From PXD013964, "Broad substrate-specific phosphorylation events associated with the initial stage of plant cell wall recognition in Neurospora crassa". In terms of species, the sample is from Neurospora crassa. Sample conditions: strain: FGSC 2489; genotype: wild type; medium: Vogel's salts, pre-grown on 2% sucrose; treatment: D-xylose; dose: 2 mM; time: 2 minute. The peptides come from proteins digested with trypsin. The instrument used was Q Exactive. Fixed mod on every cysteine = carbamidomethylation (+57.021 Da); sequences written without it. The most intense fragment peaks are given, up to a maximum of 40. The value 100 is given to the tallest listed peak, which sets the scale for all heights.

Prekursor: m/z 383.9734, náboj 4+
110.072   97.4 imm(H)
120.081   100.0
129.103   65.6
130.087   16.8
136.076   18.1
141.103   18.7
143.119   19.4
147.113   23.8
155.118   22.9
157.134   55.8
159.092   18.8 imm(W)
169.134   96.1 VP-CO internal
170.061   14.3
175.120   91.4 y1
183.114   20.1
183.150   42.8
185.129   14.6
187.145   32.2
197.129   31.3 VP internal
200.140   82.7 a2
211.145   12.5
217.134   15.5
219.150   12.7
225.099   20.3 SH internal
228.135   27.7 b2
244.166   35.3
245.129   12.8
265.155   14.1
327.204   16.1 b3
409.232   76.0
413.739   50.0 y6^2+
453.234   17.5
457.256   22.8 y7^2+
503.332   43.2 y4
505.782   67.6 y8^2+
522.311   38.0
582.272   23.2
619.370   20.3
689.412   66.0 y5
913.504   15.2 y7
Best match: NIVPVPSHWSLKR
Confidence: 99%
Molecular formula: C71H113N21O17 | Monoisotopic mass: 1531.8623 Da | Mass error: +1.4 ppm | From protein: Splicing factor 3b (NCU05452, F5H933) | Position in protein: 189-201 | Neutral mass: 1531.864 Da